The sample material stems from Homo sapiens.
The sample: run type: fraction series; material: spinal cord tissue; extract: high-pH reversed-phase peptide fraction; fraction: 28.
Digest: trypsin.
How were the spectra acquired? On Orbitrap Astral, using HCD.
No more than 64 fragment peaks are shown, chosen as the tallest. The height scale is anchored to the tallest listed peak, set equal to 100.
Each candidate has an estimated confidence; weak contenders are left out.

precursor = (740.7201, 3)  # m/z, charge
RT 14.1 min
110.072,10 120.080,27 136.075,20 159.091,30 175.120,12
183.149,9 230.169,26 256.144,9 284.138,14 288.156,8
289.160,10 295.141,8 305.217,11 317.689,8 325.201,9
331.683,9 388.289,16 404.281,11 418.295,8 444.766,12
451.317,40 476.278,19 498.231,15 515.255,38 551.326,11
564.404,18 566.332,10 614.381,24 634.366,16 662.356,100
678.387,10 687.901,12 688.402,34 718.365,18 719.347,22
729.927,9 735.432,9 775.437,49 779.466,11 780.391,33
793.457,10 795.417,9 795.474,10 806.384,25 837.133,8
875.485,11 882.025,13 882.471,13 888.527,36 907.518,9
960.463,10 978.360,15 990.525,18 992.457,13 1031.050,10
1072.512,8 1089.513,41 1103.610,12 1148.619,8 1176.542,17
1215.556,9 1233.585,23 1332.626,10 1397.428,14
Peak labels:
120.080	imm. F
159.091	imm. W
175.120	y1
256.144	int. PW-CO
284.138	int. PW
289.160	y2
305.217	cleaved tag
476.278	b2
498.231	y4-NH3
515.255	y4
634.366	a3
662.356	b3
719.347	y6
775.437	b4
806.384	y7
888.527	b5
992.457	y8
1089.513	y9
1176.542	y10
1215.556	y11-H2O
1233.585	y11
1332.626	y12
Matches:
1) [TMTpro]-GNWLLVGSPWSGFPENR, almost certain
Modifications: a TMTpro tag on the N-terminus; Chemical formula: C97[13C]7H151N25[15N]2O27; Calculated mass: 2219.1448 Da; Precursor error: -2.9 ppm; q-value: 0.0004; Precursor neutral mass: 2219.138 Da